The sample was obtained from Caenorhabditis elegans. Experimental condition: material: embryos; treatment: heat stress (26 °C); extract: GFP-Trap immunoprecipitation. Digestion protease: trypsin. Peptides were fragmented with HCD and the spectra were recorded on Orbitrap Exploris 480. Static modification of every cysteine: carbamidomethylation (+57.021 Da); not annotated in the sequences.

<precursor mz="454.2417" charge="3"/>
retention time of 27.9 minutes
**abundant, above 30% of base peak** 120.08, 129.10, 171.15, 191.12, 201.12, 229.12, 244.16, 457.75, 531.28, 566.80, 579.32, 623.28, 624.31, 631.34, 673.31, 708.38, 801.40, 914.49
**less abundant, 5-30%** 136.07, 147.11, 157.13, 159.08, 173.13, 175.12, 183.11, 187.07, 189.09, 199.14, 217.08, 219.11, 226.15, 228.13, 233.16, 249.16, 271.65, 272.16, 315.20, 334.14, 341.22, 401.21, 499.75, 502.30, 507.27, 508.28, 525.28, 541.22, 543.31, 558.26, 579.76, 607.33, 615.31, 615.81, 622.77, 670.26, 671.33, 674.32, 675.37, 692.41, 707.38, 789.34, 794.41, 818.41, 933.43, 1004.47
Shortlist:
* LDAFLKDNEAPK [0.99]
Molecular formula: C61H97N15O20 | Calculated monoisotopic mass: 1359.7034 Da | Mass error: -0.1 ppm | Matched intensity: 57% | Backbone bonds with an ion: 9 of 11 | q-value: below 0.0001 | Observed mass: 1359.703 Da | Order not shown by the fragments: D7-E9
Labelled peaks:
- 147.11: y1
- 244.16: y2
- 315.20: y3
- 673.31: y6
- 801.40: y7
- 401.21: y7²⁺
- 914.49: y8
- 457.75: y8²⁺
- 531.28: y9²⁺
- 566.80: y10²⁺
- 624.31: y11²⁺
- 229.12: b2
- 129.10: y1-H2O
- 226.15: y2-H2O
- 615.31: y11-H2O²⁺
- 615.81: y11-NH3²⁺
- 201.12: a2
- 272.16: a3
- 159.08: int DA-CO
- 187.07: int DA
- 191.12: int AF-CO
- 219.11: int AF
- 334.14: int DAF
- 120.08: F immonium